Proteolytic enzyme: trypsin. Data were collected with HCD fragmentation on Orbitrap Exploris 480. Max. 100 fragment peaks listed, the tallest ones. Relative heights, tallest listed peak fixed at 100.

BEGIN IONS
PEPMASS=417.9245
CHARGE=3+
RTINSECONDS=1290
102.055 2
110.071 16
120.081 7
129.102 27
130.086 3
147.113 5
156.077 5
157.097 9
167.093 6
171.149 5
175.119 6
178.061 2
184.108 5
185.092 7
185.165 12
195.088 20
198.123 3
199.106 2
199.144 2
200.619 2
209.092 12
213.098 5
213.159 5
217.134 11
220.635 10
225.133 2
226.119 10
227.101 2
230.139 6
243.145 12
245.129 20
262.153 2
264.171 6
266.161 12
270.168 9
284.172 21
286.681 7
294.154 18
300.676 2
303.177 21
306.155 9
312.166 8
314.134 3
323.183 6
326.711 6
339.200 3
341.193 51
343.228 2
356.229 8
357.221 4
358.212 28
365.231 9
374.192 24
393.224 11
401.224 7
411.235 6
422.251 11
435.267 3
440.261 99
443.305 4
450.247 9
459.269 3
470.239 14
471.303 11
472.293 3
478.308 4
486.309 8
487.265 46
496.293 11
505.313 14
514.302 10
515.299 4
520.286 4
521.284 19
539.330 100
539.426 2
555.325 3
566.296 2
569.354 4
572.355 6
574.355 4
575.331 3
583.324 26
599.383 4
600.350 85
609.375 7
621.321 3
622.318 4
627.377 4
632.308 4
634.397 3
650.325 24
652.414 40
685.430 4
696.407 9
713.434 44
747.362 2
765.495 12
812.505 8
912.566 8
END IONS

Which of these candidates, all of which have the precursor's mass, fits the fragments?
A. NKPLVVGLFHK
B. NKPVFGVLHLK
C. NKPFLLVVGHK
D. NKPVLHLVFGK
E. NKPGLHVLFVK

C, which is NKPFLLVVGHK. Matched b and y ions stand at 6 for A, 5 for B, 19 for C, 5 for D and 5 for E.

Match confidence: firm
Marked peaks: 539.33 -> y(5), 440.26 -> y(4), 600.35 -> b(5), 341.19 -> y(3), 487.27 -> b(4), 713.43 -> b(6), 652.41 -> y(6), 358.21 -> int(PFL), 129.10 -> y(1)-H2O, 583.32 -> b(5)-NH3, 284.17 -> y(2), 245.13 -> int(PF), 195.09 -> int(GH), 294.15 -> int(VGH), 110.07 -> imm(H), 470.24 -> b(4)-NH3, 505.31 -> y(9)²⁺, 765.50 -> y(7), 185.17 -> int(LV-CO), 243.15 -> b(2), 266.16 -> y(2)-H2O, 393.22 -> int(VVGH), 422.25 -> y(4)-H2O, 217.13 -> int(PF-CO), 226.12 -> b(2)-NH3, 220.64 -> y(4)²⁺, 270.17 -> y(5)²⁺, 157.10 -> int(VG), 696.41 -> b(6)-NH3, 812.51 -> b(7), 486.31 -> int(KPFL), 912.57 -> y(8), 120.08 -> imm(F), 326.71 -> y(6)²⁺, 167.09 -> int(GH-CO), 572.36 -> a(5), 323.18 -> y(3)-H2O, 171.15 -> int(VV-CO), 213.16 -> int(LV), 147.11 -> y(1), 357.22 -> b(6)²⁺, 130.09 -> y(1)-NH3, 459.27 -> a(4), 300.68 -> b(5)²⁺, 199.14 -> int(VV), 225.13 -> b(2)-H2O